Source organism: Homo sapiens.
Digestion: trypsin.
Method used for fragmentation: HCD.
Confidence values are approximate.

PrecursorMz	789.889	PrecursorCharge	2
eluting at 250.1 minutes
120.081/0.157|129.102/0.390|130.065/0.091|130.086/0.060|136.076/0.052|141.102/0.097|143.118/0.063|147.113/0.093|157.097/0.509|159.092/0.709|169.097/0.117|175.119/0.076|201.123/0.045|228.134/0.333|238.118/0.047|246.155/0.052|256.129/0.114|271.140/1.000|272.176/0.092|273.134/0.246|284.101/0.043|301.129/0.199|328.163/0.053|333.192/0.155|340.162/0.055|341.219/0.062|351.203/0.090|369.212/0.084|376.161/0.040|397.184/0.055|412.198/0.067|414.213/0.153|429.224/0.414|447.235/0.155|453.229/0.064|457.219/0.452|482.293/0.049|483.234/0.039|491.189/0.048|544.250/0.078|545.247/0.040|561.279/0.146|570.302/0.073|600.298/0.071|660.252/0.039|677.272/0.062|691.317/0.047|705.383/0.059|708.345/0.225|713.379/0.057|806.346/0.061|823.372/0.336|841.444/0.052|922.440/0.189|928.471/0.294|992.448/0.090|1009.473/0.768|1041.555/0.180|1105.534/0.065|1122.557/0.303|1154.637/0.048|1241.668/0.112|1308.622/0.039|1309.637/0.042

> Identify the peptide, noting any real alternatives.
[+43.0058]-LNWLSVDFNNWK (99%)

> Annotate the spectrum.
y1	147.11
y2	333.19
y3	447.24
y4	561.28
y5	708.35
y6	823.37
y7	922.44
y8	1009.47
y9	1122.56
b1	157.10
b2	271.14
b3	457.22
b4	570.30
y1-NH3	130.09
y4-NH3	544.25
y5-NH3	691.32
y6-NH3	806.35
y8-NH3	992.45
y9-NH3	1105.53
a1	129.10
a3	429.22
internal LS	201.12
internal NW-CO	273.13
internal NW	301.13
internal FNN	376.16
internal NWL	414.21
internal DFNN	491.19
immonium F	120.08
immonium W	159.09

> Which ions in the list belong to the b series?
b1, b2, b3 and b4.

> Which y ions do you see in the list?
y1, y2, y3, y4, y5, y6, y7, y8 and y9.

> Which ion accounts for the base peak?
Ion: b2. m/z: 271.140. Corresponds to the first 2 residues (LN), charge 1+.

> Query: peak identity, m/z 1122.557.
Ion y9 is the peak at m/z 1122.557: the last 9 residues (LSVDFNNWK), charge 1+.